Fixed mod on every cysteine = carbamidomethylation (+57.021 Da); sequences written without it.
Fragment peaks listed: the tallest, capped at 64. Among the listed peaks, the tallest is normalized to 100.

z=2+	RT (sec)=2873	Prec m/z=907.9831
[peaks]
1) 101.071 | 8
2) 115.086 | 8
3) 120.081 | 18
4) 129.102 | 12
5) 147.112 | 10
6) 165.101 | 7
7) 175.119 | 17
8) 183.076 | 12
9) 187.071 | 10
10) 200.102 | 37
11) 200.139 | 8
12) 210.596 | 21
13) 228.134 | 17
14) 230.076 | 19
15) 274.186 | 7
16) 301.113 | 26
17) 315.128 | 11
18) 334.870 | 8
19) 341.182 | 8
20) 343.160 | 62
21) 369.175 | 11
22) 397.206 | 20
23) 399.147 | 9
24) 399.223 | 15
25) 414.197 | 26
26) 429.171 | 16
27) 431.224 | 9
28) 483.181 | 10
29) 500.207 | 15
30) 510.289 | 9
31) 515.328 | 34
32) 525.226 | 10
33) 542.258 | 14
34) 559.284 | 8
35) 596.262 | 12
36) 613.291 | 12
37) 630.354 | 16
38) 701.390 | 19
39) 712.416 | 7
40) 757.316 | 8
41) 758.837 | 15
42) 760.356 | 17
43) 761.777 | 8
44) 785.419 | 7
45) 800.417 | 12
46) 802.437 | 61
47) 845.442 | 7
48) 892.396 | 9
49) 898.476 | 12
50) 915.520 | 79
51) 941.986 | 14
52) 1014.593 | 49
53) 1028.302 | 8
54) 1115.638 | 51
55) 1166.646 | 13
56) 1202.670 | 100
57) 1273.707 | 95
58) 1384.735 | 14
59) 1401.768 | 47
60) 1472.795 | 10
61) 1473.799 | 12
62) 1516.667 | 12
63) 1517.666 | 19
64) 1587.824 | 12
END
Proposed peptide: INDAQASTVITADQIVR (99%)
Modifications: none; Calculated monoisotopic mass: 1813.9534 Da; Explained intensity: 71%; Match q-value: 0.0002; Protein match: Acetyl-coenzyme A synthetase (LOC116287700, A0A6P8H1G6); Location: 193-209; Neutral mass: 1813.952 Da; Order not fixed by the main ion series: I1-N2, Q14-I15
Fragment annotation:
y11	1202.67
y12	1273.71
y8	915.52
b3	343.16
y7	802.44
y10	1115.64
y9	1014.59
y13	1401.77
int. AQ	200.10
y4	515.33
b4	414.20
int. NDA	301.11
y6	701.39
int. ND	230.08
y1	175.12
b2	228.13
int. NDAQ	429.17
y5	630.35
b5	542.26
y13-NH3	1384.74
b6	613.29
y15	1587.82
y14 iso1	1473.80
b6-NH3	596.26
int. DAQ	315.13
y14	1472.80
b5-NH3	525.23
int. DA	187.07
immonium Q	101.07
a2	200.14
y7-NH3	785.42
y2	274.19

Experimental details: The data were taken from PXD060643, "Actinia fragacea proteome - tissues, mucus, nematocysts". Taxon: Actinia fragacea. The sample: extract: SDT buffer protein extract, trypsin digest. Enzymatic digestion was performed using trypsin. Run on Q Exactive HF.